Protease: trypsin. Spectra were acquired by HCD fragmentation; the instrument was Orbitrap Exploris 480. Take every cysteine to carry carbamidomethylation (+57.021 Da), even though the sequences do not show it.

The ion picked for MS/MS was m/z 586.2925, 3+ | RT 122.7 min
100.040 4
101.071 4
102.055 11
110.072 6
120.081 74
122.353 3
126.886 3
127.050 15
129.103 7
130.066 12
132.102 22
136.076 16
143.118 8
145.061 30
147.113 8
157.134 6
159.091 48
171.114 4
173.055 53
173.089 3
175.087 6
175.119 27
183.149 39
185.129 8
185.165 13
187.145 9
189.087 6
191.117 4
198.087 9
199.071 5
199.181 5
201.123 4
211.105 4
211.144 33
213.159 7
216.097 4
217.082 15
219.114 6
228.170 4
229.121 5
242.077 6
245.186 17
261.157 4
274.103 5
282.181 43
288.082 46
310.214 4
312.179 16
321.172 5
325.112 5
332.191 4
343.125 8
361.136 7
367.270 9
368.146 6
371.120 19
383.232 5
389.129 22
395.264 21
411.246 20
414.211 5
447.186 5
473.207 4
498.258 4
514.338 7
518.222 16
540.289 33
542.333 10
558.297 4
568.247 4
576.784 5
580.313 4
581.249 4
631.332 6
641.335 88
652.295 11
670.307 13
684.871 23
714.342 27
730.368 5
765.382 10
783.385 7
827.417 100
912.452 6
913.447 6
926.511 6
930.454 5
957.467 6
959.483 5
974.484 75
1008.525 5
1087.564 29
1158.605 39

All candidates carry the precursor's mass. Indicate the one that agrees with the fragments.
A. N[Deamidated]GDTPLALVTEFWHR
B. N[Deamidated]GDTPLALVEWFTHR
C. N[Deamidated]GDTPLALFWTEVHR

It's C: N[Deamidated]GDTPLALFWTEVHR. b and y ions matched in the spectrum: 12 for A, 11 for B and 18 for C.

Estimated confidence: firm
Peak identities: 175.119 = y1; 312.179 = y2; 411.246 = y3; 540.289 = y4; 641.335 = y5; 321.172 = y5++; 827.417 = y6; 414.211 = y6++; 974.484 = y7; 1087.564 = y8; 1158.605 = y9; 684.871 = y11++; 173.055 = b2; 288.082 = b3; 389.129 = b4; 670.307 = b7; 783.385 = b8; 930.454 = b9; 371.120 = b4-H2O; 652.295 = b7-H2O; 765.382 = b8-H2O; 912.452 = b9-H2O; 145.061 = a2; 361.136 = a4; 157.134 = int(LA-CO); 183.149 = int(PL-CO); 185.129 = int(LA); 189.087 = int(DT-CO); 199.071 = int(DT-H2O); 211.144 = int(PL); 217.082 = int(DT); 261.157 = int(LF); 274.103 = int(GDT); 282.181 = int(PLA); 395.264 = int(PLAL); 542.333 = int(PLALF); 102.055 = immonium E; 110.072 = immonium H; 120.081 = immonium F; 159.091 = immonium W; 913.447 = b9-H2O isotope